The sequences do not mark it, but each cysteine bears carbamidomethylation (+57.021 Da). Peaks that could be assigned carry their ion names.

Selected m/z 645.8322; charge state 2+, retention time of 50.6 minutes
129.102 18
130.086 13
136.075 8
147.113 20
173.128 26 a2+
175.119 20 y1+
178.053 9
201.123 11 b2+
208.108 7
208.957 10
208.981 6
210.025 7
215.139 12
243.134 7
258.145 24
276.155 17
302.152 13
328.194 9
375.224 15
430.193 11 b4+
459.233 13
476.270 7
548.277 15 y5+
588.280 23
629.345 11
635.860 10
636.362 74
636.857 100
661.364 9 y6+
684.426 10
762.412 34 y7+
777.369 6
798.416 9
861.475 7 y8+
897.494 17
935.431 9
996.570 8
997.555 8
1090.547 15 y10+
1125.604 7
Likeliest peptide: SINDVTITTGNR 0.90
Monoisotopic mass: 1289.6575 Da
Mass error: -6.0 ppm
Matched intensity: 23%
Protein's organism: Liquorilactobacillus hordei
Measured neutral mass: 1289.650 Da

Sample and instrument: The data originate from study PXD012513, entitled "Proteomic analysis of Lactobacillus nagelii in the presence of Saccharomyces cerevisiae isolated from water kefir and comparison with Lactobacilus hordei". Conditions of this sample: organism: Liquorilactobacillus hordei; strain: TMW 1.1822; material: whole culture cells; treatment: none (single culture); time: 10 hour; medium: water kefir medium. The protein sample was treated with trypsin for digestion. The peptide ions were fragmented by HCD; the mass spectrometer was Q Exactive HF.